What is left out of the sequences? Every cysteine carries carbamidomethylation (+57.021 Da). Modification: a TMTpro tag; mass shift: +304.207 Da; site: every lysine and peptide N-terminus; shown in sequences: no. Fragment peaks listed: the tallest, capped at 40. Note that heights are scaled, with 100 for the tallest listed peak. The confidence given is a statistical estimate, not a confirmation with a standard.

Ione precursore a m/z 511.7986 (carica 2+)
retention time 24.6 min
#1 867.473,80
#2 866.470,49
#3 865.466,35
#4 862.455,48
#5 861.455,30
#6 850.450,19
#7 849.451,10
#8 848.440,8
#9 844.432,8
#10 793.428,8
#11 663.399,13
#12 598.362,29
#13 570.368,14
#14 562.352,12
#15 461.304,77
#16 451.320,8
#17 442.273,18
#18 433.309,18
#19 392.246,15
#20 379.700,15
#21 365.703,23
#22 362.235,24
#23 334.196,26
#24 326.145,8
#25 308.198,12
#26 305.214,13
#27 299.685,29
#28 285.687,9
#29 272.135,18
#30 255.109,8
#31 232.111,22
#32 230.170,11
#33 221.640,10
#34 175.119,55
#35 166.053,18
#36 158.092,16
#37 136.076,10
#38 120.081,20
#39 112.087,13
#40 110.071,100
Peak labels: y1 +R at 175.12, b1 +S at 392.25, b3 +IG at 562.35, b4 +T at 663.40, y1-NH3 at 158.09, y2-NH3 at 272.14, immonium R-NH3 at 112.09, whole tag at 305.21
Interpretation: SIGTANR
Assignment confidence: possible, 60%
Lower-ranked matches: something unlisted [possible, 40%]
Precursor neutral mass: 1021.583 Da

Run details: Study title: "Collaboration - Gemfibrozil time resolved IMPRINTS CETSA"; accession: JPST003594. Derived from Homo sapiens. Sample details: strain: PC3; fraction: 7. Proteolysis was carried out with trypsin. Mass spectrometer Q Exactive, fragmentation HCD.